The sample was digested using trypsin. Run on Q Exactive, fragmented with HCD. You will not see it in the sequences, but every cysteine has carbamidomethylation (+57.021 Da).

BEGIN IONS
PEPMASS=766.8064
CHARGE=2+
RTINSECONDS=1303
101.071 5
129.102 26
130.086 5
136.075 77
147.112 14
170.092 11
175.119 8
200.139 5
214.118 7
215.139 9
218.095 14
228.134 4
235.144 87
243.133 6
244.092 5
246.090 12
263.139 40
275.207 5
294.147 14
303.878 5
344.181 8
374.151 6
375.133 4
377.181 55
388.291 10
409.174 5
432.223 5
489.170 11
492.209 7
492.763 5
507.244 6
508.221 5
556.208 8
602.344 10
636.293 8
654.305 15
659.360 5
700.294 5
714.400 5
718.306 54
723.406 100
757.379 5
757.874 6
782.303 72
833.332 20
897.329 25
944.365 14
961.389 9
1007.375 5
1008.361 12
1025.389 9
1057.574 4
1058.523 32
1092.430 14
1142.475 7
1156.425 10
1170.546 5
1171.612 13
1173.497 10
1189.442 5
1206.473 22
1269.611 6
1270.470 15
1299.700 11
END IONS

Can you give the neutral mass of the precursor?
The m/z less the proton mass (1.00728), all multiplied by 2, is 1531.598 Da.

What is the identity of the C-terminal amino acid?
K, that is, lysine.

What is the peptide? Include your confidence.
YVNMQDPEM[Oxidation]DM[Oxidation]K, 0.99

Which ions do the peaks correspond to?
* 235.144 = a2
* 136.075 = imm(Y)
* 782.303 = y6
* 377.181 = b3
* 718.306 = y6-CH4SO
* 263.139 = b2
* 129.102 = y1-H2O
* 897.329 = y7
* 1206.473 = y10-CH4SO
* 833.332 = y7-CH4SO
* 1270.470 = y10
* 1092.430 = y9-CH4SO
* 294.147 = y2
* 147.112 = y1
* 218.095 = int. NM-CO
* 1008.361 = y8-NH3
* 246.090 = int. NM
* 1156.425 = y9
* 961.389 = y8-CH4SO
* 1025.389 = y8
* 556.208 = y4
* 214.118 = int. VN
* 492.209 = y4-CH4SO
* 409.174 = y3
* 508.221 = b4
* 130.086 = y1-NH3
* 101.071 = imm(Q)
* 244.092 = int. QD
* 1007.375 = y8-H2O
* 375.133 = int. MQD

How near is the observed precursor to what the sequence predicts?
A theoretical m/z of 766.8069 puts the error at -0.7 ppm.

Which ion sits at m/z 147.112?
Ion: y1. m/z: 147.112. Corresponds to the last residue (K), charge 1+.

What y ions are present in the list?
y1, y2, y3, y4, y6, y7, y8, y9 and y10.

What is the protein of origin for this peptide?
NADH dehydrogenase [ubiquinone] iron-sulfur protein 8, mitochondrial (NDUFS8, O00217), residues 38 to 49.